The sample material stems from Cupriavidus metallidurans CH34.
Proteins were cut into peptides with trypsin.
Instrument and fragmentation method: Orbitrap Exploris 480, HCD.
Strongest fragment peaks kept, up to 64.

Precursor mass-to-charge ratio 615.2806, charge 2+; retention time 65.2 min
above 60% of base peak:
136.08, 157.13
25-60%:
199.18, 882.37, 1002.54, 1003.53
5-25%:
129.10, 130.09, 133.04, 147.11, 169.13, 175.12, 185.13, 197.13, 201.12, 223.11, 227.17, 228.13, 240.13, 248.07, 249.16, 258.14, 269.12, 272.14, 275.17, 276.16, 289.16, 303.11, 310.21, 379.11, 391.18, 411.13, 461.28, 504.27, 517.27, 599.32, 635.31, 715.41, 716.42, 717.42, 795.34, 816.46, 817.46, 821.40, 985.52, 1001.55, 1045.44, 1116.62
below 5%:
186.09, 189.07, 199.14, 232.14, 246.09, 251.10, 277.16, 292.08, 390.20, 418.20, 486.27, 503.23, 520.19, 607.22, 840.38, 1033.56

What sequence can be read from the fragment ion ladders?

The precursor at m/z 615.2806, charge 2+, has a neutral mass of 1228.547 Da.

y series from the C-terminal end, starting value H2O + H+ (19.018):
y1 147.11: +128.09 = K
y2 276.16: +129.05 = E
y3 391.18: +115.02 = D
y4 504.27: +113.09 = L/I
y5 635.31: +131.04 = M
y6 795.34: +160.03 = C(+57.02)
y7 882.37: +87.03 = S
y8 1045.44: +163.07 = Y
From the final y ion to the whole peptide (MH+): 184.11 = a gap that fits A + L/I (order open)

Together the steps give <gap 184.11>YSC(+57.02)MLDEK, with each open stretch written as its mass. Each L may be isoleucine.

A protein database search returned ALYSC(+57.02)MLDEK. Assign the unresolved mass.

AL accounts for the 184.11 gap (calc. 184.121).
The whole peptide comes to 1228.547 Da, against 1228.547 measured.

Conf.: confident
Peak identities: y1-H2O (129.10) | y1-NH3 (130.09) | Imm-C(cam) (133.04) | Imm-Y (136.08) | y1 (147.11) | a2 (157.13) | b2 (185.13) | internal YS-CO (223.11) | internal SC(+57.02) (248.07) | internal LY-CO (249.16) | internal YS (251.10) | y2-H2O (258.14) | y2 (276.16) | internal LY (277.16) | internal C(+57.02)M (292.08) | internal SC(+57.02)M (379.11) | y3 (391.18) | internal YSC(+57.02) (411.13) | y4 (504.27) | internal C(+57.02)MLD (520.19) | y5 (635.31) | y6 (795.34) | y7 (882.37) | y8 (1045.44)